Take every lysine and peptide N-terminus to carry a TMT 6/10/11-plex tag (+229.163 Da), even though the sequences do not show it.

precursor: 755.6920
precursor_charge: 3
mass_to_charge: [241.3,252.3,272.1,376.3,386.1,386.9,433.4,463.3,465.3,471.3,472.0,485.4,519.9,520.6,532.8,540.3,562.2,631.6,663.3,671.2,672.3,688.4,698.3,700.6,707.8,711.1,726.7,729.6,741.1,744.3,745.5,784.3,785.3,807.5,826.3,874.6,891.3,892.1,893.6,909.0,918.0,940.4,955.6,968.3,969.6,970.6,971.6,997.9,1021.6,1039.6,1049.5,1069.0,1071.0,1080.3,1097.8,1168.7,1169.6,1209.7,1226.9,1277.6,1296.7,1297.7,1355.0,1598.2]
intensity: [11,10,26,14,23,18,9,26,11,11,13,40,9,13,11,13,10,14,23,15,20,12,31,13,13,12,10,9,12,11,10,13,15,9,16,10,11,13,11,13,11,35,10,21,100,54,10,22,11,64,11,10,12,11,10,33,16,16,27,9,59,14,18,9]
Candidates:
- SNS(+79.97)LDNVEQPSNWVNPR (prob. 0.80)
- S(+79.97)NSLDNVEQPSNWVNPR (prob. 0.20)
The peaks do not settle the modification site.
Precursor neutral mass: 2264.054 Da
Identified fragments under the best match: 272.1 y(2) | 386.1 y(3) | 671.2 y(5) | 785.3 y(6) | 969.6 y(8) | 1097.8 y(9) | 663.3 y(11)(2+) | 918.0 y(15)(2+) | 826.3 b(5) | 1039.6 b(7) | 1168.7 b(8) | 1296.7 b(9) | 741.1 b(11)(2+) | 997.9 b(15)(2+) | 1021.6 b(7)-H2O | 688.4 b(10)-H2O(2+) | 485.4 y(4) or y(8)(2+) | 891.3 b(13)(2+) or b(14)-H3PO4(2+) | 940.4 b(6) or b(14)(2+) | 970.6 y(8) M+1 | 1169.6 b(8) M+1 | 1297.7 b(9) M+1

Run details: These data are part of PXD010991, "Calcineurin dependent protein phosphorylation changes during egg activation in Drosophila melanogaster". Sample species: Drosophila melanogaster. The study examines how the calcium-activated phosphatase calcineurin regulates protein phosphorylation and abundance during egg stimulation in Drosophila. Mature oocytes and activated unfertilized eggs from control females and from females with germline calcineurin perturbation (CanB2 knockdown or constitutively active CnA) were compared by TMT10plex-labelled global proteomics and TiO2-enriched phosphoproteomics. Experimental condition: material: mature oocytes and activated unfertilized eggs (mixed in TMT set); extract: global proteome (high-pH reversed-phase fractions combined); mixed conditions: control and calcineurin-perturbed germline, oocyte and activated egg. Proteolysis: trypsin. MS/MS acquired on Orbitrap Fusion. MS2 resolution: low (0.5 m/z tolerance).